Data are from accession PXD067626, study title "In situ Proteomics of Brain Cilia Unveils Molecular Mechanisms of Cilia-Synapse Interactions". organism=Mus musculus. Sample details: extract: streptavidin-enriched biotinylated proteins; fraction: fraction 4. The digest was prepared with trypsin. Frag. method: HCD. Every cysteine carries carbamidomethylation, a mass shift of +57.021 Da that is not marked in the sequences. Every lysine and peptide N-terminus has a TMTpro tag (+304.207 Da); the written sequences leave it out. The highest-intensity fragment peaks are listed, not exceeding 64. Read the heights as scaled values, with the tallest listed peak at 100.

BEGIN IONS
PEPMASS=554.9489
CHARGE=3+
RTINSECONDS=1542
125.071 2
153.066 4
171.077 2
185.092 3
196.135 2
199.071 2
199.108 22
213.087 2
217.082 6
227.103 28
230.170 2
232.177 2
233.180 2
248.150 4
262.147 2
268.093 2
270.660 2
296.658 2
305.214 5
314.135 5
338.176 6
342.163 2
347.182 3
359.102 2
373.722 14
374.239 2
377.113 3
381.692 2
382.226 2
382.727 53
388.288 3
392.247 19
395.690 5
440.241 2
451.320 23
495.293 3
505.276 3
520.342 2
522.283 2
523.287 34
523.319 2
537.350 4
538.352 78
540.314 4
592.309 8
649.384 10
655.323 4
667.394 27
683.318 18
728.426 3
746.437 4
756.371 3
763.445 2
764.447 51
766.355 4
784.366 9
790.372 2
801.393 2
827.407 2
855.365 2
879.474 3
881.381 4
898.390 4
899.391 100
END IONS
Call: SMCTDPESK, very high
Modifications: only the fixed ones | Monoisotopic mass: 1661.8250 Da | Error: -0.1 ppm | Explained intensity: 86% | Species: Mus musculus | Termini: one end was not made by the enzyme
Fragment matches: 185.09 = internal DP-CO, 199.07 = internal TD-H2O, 199.11 = internal PE-CO, 213.09 = internal DP, 217.08 = internal TD, 227.10 = internal PE, 305.21 = tag ion, 314.14 = internal TDP, 359.10 = internal CTD-H2O, 373.72 = y4-H2O 2+, 377.11 = internal CTD, 382.73 = y4 2+, 392.25 = b1, 440.24 = y5 2+, 451.32 = y1, 495.29 = a2, 505.28 = b2-H2O, 520.34 = y2-H2O, 523.29 = b2, 538.35 = y2, 649.38 = y3-H2O, 655.32 = a3, 667.39 = y3, 683.32 = b3, 746.44 = y4-H2O, 756.37 = a4, 764.45 = y4, 766.36 = b4-H2O, 784.37 = b4, 879.47 = y5, 881.38 = b5-H2O, 899.39 = b5